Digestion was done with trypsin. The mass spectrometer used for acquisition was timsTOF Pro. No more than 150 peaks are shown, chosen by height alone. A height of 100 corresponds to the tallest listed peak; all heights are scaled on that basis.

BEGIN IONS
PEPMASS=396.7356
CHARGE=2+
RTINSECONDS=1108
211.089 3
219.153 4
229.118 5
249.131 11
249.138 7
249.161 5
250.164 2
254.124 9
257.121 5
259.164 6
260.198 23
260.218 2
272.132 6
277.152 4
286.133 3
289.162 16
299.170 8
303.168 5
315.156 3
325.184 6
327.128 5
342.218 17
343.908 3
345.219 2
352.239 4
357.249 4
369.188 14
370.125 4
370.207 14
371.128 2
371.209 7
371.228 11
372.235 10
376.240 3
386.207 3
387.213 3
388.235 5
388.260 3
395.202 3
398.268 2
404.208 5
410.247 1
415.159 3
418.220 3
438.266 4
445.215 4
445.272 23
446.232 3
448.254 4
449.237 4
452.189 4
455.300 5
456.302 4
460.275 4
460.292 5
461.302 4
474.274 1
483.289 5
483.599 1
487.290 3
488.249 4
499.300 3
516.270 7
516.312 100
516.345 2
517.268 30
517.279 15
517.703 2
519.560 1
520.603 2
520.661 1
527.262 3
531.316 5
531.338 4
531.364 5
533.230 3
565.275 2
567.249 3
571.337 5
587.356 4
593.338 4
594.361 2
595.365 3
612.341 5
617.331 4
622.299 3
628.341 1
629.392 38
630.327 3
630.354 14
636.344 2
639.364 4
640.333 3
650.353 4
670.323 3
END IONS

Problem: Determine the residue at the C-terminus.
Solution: K, lysine.

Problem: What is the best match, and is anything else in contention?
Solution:
1. YLAGQIK 99%

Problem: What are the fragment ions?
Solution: y2 260.198 | y3 388.260 | y4 445.272 | y5 516.312 | y6 629.392 | b2 277.152 | y3-17 371.228 | b6-18 628.341 | a2 249.161 | AGQ internal 257.121 | GQI internal 299.170 | LAGQ internal 370.207 | a2 13C 250.164 | LAGQ internal 13C 371.209

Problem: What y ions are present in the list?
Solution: y2, y3, y4, y5 and y6.

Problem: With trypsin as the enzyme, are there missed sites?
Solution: Count: 0.

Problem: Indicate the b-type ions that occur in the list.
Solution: b2.

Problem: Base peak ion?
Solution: m/z 516.312 corresponds to y5, i.e. the last 5 residues (AGQIK), charge 1+.